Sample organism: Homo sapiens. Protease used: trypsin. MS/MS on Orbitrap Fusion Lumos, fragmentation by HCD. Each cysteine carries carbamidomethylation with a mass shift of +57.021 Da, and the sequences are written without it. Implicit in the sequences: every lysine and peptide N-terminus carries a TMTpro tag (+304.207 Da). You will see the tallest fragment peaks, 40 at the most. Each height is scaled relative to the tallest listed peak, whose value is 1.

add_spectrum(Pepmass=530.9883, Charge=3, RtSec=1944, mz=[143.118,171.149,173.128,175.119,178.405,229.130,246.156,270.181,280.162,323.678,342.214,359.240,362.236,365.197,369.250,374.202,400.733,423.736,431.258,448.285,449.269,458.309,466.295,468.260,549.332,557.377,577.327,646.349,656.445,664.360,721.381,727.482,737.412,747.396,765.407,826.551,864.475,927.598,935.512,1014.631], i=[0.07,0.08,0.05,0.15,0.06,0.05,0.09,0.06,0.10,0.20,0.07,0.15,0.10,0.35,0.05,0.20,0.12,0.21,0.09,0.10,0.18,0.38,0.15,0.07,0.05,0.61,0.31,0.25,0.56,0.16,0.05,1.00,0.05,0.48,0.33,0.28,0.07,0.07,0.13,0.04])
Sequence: GSQSTVAVVVLAR
Probability: 99%
Could also be: none close
PTMs: only the fixed ones
Chemical formula: C63[13C]7H124N18[15N]2O21
Monoisotopic mass: 1589.9425 Da
Mass error: +0.3 ppm
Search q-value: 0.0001
Protein's organism: Homo sapiens
Measured neutral mass: 1589.943 Da
Order not shown by the fragments: none
Marked peaks: y7 (727.482); y5 (557.377); y6 (656.445); b5-H2O (747.396); y4 (458.309); b5 (765.407); b3 (577.327); y8 (826.551); b4-H2O (646.349); b2 (449.269); b4 (664.360); y1 (175.119); y3 (359.240); b7 (935.512); b1 (362.236); b2-H2O (431.258); y2 (246.156); y3-NH3 (342.214); b6 (864.475); y9 (927.598); int(VAV) (270.181); y2-NH3 (229.130); int(VAVV) (369.250); a3 (549.332); a5 (737.412); y10 (1014.631)